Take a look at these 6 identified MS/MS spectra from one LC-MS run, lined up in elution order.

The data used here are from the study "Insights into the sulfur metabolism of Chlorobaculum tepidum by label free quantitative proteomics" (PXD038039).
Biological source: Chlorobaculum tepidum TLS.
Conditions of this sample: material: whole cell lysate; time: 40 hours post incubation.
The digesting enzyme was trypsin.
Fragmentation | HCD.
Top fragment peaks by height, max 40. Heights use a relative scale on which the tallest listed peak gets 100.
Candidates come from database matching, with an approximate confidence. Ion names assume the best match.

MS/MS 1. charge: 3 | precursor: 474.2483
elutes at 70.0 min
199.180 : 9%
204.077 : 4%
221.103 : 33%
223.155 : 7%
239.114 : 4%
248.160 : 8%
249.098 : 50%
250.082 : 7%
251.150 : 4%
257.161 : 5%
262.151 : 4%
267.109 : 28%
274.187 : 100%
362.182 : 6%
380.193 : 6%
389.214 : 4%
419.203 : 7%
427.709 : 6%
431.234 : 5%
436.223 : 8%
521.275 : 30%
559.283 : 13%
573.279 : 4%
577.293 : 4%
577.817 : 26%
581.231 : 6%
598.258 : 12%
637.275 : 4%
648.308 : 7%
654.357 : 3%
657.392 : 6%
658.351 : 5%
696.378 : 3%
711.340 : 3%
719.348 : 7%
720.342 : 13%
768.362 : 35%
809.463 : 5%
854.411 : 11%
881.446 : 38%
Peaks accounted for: 274.187 y2 +VR | 389.214 y3 +D | 436.223 y7++ | 521.275 y9++ +GL | 577.817 y10++ +L | 431.234 y11+++ +H | 267.109 b2 +EH | 380.193 b3 +L | 257.161 y2-NH3 | 854.411 y7-NH3 | 427.709 y7-NH3++ | 249.098 b2-H2O | 362.182 b3-H2O | 419.203 b4-H2O | 239.114 a2 | 223.155 int. HL-CO | 251.150 int. HL | 598.258 int. PNRDD
Suggested sequence: EHLGLPNRDDVR (0.90)
Mass error: +0.8 ppm

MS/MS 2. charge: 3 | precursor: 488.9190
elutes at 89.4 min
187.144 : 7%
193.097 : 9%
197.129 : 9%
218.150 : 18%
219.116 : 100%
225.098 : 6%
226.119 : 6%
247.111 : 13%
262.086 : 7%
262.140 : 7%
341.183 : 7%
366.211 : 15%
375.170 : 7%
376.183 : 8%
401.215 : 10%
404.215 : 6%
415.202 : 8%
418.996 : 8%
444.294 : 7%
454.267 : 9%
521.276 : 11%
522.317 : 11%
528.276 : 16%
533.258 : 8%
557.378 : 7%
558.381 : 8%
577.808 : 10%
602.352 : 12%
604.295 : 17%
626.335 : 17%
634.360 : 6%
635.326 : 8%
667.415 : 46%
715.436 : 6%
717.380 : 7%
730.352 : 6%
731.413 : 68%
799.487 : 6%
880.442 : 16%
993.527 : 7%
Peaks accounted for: 218.150 y2 +AK | 404.215 y4 +AD | 533.258 y5 +E | 604.295 y6 +A | 717.380 y7 +L | 880.442 y8 +Y | 993.527 y9 +I
Suggested sequence: MPDKIYLAEADAK (0.99)
Mass error: +1.5 ppm

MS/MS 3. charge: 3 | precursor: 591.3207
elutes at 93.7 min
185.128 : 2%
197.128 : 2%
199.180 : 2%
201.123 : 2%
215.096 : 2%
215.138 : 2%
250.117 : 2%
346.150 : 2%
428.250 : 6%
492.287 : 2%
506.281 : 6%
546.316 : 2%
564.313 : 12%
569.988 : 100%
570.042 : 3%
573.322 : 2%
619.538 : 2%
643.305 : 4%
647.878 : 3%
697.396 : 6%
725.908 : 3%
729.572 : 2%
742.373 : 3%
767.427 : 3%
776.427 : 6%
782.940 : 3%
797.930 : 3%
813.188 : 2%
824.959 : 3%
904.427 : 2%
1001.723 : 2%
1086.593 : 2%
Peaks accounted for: 643.305 b5 | 742.373 b6 +V | 506.281 b8++ +IR | 697.396 b12++ | 725.908 b13++ +G | 569.988 p-CH4SO+++
Suggested sequence: RVEEEVIRPTLAGM(+15.99)R (0.90)
Mass error: -0.4 ppm

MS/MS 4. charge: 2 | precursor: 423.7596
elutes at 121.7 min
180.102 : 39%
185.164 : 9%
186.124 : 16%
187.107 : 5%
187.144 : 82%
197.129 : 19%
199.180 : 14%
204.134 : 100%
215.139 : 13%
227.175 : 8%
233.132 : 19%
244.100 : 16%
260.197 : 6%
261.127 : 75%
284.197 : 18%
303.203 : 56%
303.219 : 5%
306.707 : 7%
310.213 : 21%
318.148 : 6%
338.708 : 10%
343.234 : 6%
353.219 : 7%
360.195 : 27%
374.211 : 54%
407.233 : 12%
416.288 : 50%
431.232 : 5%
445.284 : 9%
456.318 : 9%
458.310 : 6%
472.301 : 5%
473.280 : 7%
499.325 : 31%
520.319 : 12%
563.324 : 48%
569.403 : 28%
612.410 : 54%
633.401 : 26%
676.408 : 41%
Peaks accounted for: 204.134 y2 +GK | 303.203 y3 +V | 416.288 y4 +L | 563.324 y5 +M(+15.99) | 676.408 y6 +L | 338.708 y6++ | 284.197 b3 +GLL | 431.232 b4 +M(+15.99) | 186.124 y2-H2O | 187.107 y2-NH3 | 499.325 y5-CH4SO | 612.410 y6-CH4SO | 306.707 y6-CH4SO++ | 360.195 int. M(+15.99)LV | 374.211 int. LLM(+15.99) | 473.280 int. LM(+15.99)LV
Suggested sequence: GLLM(+15.99)LVGK (0.99)
Mass error: +0.2 ppm

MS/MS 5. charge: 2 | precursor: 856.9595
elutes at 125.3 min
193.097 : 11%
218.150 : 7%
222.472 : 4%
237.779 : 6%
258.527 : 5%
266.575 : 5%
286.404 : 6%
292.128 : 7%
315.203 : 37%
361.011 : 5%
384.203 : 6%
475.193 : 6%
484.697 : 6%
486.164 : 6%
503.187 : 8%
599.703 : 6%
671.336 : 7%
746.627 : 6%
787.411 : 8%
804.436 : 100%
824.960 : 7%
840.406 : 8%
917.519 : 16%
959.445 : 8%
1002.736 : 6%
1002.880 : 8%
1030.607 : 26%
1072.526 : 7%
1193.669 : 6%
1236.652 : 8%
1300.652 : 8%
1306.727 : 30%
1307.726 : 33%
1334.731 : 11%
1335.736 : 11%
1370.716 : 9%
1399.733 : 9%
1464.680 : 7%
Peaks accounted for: 218.150 y2 +AK | 315.203 y3 +P | 959.445 b9 | 1072.526 b10 +L | 824.960 p-CH4SO++
Suggested sequence: (-17.03)-QGFRVPSGM(+15.99)LVAGVPAK (0.90)
Mass error: -2.1 ppm

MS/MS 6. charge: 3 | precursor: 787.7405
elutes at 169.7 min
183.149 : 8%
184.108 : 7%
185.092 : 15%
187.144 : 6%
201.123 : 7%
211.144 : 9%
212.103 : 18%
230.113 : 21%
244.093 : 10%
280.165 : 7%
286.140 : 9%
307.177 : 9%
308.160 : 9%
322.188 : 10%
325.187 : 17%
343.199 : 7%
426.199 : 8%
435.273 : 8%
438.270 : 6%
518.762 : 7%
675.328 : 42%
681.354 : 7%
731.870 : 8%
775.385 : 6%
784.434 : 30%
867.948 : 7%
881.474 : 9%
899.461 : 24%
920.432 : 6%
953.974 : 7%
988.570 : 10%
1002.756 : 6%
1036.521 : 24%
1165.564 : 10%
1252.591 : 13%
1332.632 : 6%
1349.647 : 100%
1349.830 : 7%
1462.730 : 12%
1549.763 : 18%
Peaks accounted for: 322.188 y2 +FR | 435.273 y3 +I | 784.434 y6 +SYV | 899.461 y7 +D | 1036.521 y8 +H | 518.762 y8++ | 1165.564 y9 +E | 1252.591 y10 +S | 1349.647 y11 +P | 675.328 y11++ | 1549.763 y13 +SL | 775.385 y13++ | 230.113 b2 +QT | 343.199 b3 +L | 1332.632 y11-NH3 | 212.103 b2-H2O | 325.187 b3-H2O | 438.270 b4-H2O | 681.354 b7-H2O | 881.474 b9-H2O | 183.149 int. LP-CO | 185.092 int. PS | 201.123 int. LS | 211.144 int. LP | 244.093 int. GDA | 286.140 int. LGD
Suggested sequence: QTLLGDALSLPSEHDSYVIFR (0.99)
Mass error: -0.7 ppm